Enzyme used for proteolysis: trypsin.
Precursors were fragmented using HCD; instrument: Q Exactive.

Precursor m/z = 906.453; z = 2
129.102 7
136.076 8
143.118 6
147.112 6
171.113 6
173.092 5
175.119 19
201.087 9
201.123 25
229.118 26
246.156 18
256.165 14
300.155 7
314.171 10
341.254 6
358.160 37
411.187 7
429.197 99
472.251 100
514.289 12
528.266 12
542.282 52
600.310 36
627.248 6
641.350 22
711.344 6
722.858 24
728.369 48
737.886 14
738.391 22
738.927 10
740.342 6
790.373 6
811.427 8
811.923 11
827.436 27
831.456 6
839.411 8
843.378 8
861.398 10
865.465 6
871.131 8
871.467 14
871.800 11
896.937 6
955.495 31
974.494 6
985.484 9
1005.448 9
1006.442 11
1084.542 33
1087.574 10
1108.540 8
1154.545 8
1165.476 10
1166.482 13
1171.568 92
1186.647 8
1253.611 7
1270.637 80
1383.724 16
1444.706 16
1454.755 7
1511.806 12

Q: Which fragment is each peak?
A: y1 at 175.119, y2 at 246.156, y4 at 472.251, y5 at 600.310, y7 at 827.436, y8 at 955.495, y10 at 1171.568, y11 at 1270.637, y12 at 1383.724, y13 at 1454.755, b2 at 229.118, b3 at 358.160, b4 at 429.197, b5 at 542.282, b6 at 641.350, b9 at 985.484, b10 at 1084.542, y6-NH3 at 711.344, y10-NH3 at 1154.545, y11-NH3 at 1253.611, b4-H2O at 411.187, b8-H2O at 839.411, a2 at 201.123, a5 at 514.289, int EA-CO at 173.092, int EA at 201.087, int LEA at 314.171

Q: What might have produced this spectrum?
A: DLEAIVSEQVQQPEAR
Match probability: 90%

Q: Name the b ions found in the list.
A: b2, b3, b4, b5, b6, b9 and b10.

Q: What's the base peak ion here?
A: m/z 472.251 is due to y4, that is, the last 4 residues (PEAR), charge 1+.